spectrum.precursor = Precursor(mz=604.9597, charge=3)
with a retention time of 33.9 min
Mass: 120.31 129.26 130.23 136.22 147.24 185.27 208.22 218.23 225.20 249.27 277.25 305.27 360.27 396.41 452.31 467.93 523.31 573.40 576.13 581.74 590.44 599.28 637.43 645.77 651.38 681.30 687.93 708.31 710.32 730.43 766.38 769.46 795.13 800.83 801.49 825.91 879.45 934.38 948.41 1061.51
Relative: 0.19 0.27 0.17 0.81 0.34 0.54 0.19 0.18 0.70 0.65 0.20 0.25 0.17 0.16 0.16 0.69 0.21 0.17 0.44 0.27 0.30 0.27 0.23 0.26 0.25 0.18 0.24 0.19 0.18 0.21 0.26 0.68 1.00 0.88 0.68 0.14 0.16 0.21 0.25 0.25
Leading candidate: SHYRQFDLDQAFSAK (confidence 0.99)
Theoretical neutral mass: 1811.8591 Da | Precursor mass error: -1.0 ppm | Explained intensity: 55% | Bond coverage: 10 of 14 | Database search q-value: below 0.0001 | Neutral mass: 1811.857 Da | Residues whose order the peaks leave open: Y3-D7
Labelled peaks: 147.24 y(1); 218.23 y(2); 305.27 y(3); 452.31 y(4); 523.31 y(5); 651.38 y(6); 766.38 y(7); 879.45 y(8); 795.13 y(13) 2+; 576.13 y(14) 3+; 225.20 b(2); 934.38 b(7); 467.93 b(7) 2+; 581.74 b(9) 2+; 645.77 b(10) 2+; 681.30 b(11) 2+; 801.49 b(6)-H2O; 360.27 a(3); 599.28 prec-H2O 3+; 136.22 imm(Y)

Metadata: The peptides result from digestion with trypsin. The spectra come from Orbitrap Fusion, and fragmentation was by HCD. Fragment tolerance: 0.5 m/z.